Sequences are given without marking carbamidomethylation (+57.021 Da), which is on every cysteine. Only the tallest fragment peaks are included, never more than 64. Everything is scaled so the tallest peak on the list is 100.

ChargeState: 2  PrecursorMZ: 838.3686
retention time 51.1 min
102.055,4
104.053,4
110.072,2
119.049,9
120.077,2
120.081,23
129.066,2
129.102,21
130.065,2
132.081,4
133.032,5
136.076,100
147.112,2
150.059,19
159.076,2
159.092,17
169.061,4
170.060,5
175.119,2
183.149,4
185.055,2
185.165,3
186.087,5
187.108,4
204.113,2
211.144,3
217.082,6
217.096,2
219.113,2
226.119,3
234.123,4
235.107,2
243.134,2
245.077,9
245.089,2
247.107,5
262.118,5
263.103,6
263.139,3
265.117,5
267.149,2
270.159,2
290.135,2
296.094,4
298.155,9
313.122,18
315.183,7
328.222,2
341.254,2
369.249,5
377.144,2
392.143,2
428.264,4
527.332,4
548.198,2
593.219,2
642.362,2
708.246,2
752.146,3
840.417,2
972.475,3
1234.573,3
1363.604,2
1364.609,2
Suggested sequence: WKLVDSENFDEYM
Confidence: 0.99
PTMs: none; Chemical formula: C76H106N16O25S; Calculated mass: 1674.7236 Da; Precursor error: -0.6 ppm; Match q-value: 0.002; Measured neutral mass: 1674.723 Da
Peak identities: 102.06 -> immonium E, 104.05 -> immonium M, 120.08 -> immonium F, 136.08 -> immonium Y, 150.06 -> y_1, 159.09 -> immonium W, 217.08 -> internal SE, 234.12 -> internal NF-CO, 235.11 -> internal FD-CO, 245.08 -> internal DE, 262.12 -> internal NF, 263.10 -> internal FD, 298.16 -> b_2-NH3, 313.12 -> y_2, 315.18 -> b_2, 341.25 -> internal KLV, 377.14 -> internal NFD, 392.14 -> internal FDE, 428.26 -> b_3, 527.33 -> b_4, 642.36 -> b_5, 840.42 -> b_7-H2O, 972.48 -> b_8, 1234.57 -> b_10, 1363.60 -> b_11, 1364.61 -> b_11 M+1

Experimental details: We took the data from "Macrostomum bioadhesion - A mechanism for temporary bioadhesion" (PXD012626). The sample originates from Macrostomum lignano. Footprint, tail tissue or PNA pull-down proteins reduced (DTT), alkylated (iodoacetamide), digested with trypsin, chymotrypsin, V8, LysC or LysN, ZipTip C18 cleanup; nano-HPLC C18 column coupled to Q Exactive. Digest: trypsin. How were the spectra acquired? On Q Exactive, using HCD.